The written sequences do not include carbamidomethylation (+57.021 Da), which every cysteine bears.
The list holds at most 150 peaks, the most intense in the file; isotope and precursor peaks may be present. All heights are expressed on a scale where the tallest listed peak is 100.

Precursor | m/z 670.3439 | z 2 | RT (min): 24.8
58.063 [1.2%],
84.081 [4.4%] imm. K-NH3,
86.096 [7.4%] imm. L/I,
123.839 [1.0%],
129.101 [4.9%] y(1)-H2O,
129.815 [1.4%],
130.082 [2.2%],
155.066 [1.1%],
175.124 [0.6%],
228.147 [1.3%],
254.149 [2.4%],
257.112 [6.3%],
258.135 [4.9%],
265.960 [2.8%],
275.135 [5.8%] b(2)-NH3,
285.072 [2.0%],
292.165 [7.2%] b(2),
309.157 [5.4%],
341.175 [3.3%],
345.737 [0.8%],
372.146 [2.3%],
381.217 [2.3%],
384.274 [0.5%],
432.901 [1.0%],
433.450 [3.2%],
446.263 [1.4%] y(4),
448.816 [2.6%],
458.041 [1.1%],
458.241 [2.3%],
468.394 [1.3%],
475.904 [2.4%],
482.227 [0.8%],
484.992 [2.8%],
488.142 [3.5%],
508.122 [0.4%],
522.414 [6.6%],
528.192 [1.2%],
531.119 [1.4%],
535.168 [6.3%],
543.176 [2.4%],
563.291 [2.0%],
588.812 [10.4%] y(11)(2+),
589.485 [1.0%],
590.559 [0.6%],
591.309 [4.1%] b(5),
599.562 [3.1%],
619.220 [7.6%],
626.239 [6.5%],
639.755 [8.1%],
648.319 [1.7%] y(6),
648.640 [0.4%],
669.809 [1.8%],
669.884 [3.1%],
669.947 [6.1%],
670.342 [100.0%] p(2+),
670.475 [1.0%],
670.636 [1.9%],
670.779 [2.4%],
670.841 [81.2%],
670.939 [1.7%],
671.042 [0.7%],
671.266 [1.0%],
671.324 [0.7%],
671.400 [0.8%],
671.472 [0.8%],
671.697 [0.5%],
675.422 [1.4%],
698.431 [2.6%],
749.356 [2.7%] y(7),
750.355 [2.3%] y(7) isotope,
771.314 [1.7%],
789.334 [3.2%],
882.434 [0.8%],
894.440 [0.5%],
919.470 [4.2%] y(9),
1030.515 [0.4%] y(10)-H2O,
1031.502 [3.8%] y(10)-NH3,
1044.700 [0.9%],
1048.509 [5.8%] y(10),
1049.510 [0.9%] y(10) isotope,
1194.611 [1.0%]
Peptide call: YKEGLTSDEGIK (secure)
Mods: none
Intensity explained: 43%
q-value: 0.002
Precursor neutral mass: 1338.673 Da
Order not shown by the fragments: G4-L5, S7-D8, E9-K12

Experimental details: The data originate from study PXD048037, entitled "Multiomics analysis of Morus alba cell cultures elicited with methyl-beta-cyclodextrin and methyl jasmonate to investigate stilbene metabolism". Source organism: Morus alba. Conditions of this sample: material: suspension culture cells; extract: total protein, phenol extraction, tryptic digest; time: 72 h. Digestion was done with trypsin. Spectra from 6550 iFunnel Q-TOF LC/MS, fragmentation method CID.